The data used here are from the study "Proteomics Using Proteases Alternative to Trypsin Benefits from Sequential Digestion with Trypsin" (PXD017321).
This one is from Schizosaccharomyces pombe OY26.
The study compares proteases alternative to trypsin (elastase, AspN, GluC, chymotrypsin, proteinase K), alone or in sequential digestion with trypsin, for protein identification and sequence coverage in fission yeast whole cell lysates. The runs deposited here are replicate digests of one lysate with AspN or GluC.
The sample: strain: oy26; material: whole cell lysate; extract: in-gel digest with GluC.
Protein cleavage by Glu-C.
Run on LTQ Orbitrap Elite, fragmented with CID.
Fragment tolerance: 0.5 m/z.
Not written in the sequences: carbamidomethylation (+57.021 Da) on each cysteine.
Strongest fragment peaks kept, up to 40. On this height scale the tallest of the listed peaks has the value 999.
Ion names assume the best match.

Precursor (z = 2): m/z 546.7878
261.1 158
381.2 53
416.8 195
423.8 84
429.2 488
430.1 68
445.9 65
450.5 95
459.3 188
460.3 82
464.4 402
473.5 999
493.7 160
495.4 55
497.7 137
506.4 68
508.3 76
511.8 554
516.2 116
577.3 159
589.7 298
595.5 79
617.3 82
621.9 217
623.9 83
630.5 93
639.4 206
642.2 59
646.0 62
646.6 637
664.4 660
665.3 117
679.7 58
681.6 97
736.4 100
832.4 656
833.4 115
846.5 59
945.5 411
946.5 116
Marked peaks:
- 261.1: y2
- 381.2: b7^2
- 416.8: b8^2
- 429.2: y4
- 430.1: y4 13C
- 473.5: b9^2
- 506.4: b4
- 516.2: y5
- 577.3: b5
- 664.4: b6
- 665.3: b6 13C
- 832.4: b8
- 833.4: b8 13C
- 945.5: b9
- 946.5: b9 13C
Shortlist:
1) VRYSASPALE 99%
Modified residues: none; Formula: C48H77N13O16; Theoretical neutral mass: 1091.5611 Da; Intensity explained: 52%; Backbone bonds with an ion: 6 of 9; Protein match: Large ribosomal subunit protein uL22A (rpl1701, O14339); Residues: 2-11; Precursor neutral mass: 1091.561 Da; Residues the ladder does not order: V1-S4